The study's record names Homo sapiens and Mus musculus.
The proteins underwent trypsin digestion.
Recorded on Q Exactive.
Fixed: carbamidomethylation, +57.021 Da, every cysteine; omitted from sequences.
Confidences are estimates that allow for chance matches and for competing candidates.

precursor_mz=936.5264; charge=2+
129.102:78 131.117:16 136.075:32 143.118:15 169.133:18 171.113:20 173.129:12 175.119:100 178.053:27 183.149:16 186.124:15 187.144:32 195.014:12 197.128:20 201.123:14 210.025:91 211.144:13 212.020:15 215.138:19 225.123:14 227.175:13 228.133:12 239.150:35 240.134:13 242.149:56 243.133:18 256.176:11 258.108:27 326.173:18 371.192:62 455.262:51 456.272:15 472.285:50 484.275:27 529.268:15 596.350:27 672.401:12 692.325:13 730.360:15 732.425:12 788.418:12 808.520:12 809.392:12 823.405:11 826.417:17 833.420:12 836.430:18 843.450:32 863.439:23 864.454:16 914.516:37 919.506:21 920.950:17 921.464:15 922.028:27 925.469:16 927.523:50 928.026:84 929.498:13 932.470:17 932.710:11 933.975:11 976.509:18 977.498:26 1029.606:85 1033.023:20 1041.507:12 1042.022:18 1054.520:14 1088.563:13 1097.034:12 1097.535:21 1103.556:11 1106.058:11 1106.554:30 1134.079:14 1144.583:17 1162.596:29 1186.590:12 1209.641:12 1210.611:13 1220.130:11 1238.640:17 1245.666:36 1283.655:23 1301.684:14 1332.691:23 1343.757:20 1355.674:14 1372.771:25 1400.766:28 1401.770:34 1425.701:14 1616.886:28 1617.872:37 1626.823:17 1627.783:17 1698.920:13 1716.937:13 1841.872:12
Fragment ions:
175.119,y1
472.285,y4
672.401,y6
1029.606,y9
1343.757,y12
1616.886,y14
256.176,b2
730.360,b6
843.450,b7
1301.684,b11
1400.766,b12
455.262,y4-NH3
239.150,b2-NH3
826.417,b7-NH3
1372.771,a12
927.523,parent-H2O²⁺
928.026,parent-H2O²⁺ isotope
1401.770,b12 isotope
Best candidate: VRSWSNIPFITVPLSR - 0.99
Formula: C87H138N24O22
Precursor error: -1.9 ppm
Share of listed intensity explained: 29%
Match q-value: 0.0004
Residues the ladder does not order: V1-R2, S3-W4, S5-N6, P8-I10, P13-S15